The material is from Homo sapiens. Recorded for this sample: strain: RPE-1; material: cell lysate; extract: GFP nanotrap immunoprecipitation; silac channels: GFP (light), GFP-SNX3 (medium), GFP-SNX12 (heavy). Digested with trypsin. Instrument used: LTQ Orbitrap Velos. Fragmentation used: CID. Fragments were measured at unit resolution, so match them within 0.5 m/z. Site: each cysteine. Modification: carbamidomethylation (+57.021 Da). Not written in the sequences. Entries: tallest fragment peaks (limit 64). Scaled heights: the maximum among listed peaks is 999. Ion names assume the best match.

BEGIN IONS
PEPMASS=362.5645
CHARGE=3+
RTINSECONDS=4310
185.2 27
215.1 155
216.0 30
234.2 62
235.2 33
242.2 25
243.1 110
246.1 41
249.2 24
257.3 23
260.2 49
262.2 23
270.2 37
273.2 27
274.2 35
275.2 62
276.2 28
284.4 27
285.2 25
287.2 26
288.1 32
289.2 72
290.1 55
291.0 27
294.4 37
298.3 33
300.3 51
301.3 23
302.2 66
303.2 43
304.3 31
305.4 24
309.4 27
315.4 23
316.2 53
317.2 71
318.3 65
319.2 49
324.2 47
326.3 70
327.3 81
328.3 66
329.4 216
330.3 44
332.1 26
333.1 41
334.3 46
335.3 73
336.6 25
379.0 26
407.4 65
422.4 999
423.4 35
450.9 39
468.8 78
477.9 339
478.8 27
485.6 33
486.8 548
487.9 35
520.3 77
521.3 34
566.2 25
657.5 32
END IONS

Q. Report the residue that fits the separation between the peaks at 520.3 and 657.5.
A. The two peaks differ by 137.2; this matches histidine (H), residue mass 137.1.

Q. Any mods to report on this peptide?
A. Yes. On the peptide: a heavy SILAC label on R9.

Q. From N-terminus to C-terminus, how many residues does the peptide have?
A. Its length is 9 residues.

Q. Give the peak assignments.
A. 215.1 = a(2) or b(4)++ | 243.1 = b(2) | 329.4 = y(5)++ | 407.4 = y(3) | 422.4 = y(7)++ | 477.9 = y(8)-H2O++ | 486.8 = y(8)++ | 520.3 = y(4) | 521.3 = y(4) isotope | 566.2 = b(5) | 657.5 = y(5)

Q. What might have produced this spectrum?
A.
* LESVHIILR[+6.0201] (99%)